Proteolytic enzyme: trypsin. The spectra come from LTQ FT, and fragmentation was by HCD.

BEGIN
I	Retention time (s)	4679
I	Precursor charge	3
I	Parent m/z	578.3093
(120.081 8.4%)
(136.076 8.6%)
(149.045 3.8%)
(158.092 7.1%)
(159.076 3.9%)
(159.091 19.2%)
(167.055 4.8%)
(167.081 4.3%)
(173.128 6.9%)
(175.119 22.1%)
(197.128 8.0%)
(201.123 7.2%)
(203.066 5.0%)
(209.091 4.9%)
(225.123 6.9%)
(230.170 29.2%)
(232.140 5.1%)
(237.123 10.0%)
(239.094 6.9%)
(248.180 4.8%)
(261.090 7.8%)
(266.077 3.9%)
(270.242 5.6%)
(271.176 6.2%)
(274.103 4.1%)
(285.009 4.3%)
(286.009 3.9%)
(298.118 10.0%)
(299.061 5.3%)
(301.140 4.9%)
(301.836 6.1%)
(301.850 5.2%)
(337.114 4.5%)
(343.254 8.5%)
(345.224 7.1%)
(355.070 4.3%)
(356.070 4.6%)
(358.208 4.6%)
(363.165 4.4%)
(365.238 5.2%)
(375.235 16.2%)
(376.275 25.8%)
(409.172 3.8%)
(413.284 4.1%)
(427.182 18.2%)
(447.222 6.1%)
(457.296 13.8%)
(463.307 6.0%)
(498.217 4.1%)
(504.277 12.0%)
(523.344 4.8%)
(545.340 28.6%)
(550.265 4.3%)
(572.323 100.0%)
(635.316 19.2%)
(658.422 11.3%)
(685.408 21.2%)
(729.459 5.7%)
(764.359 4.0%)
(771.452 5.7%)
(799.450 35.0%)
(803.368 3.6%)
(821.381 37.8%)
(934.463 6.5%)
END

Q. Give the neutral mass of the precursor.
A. M = (m/z − 1.00728) × 3 = 1731.906 Da.

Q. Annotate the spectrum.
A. {"175.12": "y1", "375.24": "y3", "504.28": "y4", "635.32": "y5", "764.36": "y6", "821.38": "y7", "934.46": "y8", "343.25": "b1", "457.30": "b2", "572.32": "b3", "685.41": "b4", "799.45": "b5", "158.09": "y1-NH3", "271.18": "y2-NH3", "358.21": "y3-NH3", "803.37": "y7-H2O", "771.45": "a5", "173.13": "internal SL-CO", "201.12": "internal SL", "261.09": "internal EM", "230.17": "cleaved tag"}

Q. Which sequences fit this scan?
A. (+229.16)-LNDLNLGEMESLR (confidence 0.99)

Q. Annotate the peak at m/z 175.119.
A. It is y1 at m/z 175.119: the last residue (R), charge 1+.